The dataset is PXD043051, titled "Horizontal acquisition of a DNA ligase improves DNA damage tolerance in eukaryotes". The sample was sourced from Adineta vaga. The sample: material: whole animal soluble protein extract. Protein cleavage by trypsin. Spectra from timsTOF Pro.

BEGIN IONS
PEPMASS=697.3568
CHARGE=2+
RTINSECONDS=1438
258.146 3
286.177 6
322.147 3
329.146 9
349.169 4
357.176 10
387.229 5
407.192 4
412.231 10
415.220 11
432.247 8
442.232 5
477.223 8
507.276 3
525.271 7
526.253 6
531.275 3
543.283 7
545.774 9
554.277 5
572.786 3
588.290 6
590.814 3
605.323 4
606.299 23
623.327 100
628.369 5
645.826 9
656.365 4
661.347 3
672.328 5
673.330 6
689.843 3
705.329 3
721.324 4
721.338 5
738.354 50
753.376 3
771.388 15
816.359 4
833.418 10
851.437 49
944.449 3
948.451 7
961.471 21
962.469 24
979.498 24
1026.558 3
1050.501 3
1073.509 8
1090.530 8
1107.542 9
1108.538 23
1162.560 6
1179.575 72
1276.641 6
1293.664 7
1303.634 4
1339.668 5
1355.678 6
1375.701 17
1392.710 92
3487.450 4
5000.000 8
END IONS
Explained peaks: 258.146 y2-17 | 286.177 b3 | 329.146 int AEQ | 357.176 int QLD | 412.231 y3 | 415.220 b4 | 442.232 int LAEQ | 477.223 int PNHQ | 525.271 b5-18 | 526.253 b5-17 | 543.283 b5 | 606.299 y5-17 | 623.327 y5 | 628.369 a6 | 656.365 b6 | 721.324 y6-17 | 738.354 y6 | 753.376 b7-18 | 771.388 b7 | 851.437 y7 | 962.469 y8-17 | 979.498 y8 | 1090.530 y9-18 | 1108.538 y9 | 1162.560 y10-17 | 1179.575 y10
Leading candidate: TLAEQLDPNHQK (0.99)
Theoretical neutral mass: 1392.6997 Da
Precursor error: -0.5 ppm
Explained intensity: 61%
Precursor neutral mass: 1392.699 Da
Order not shown by the fragments: T1-L2, P8-N9, H10-K12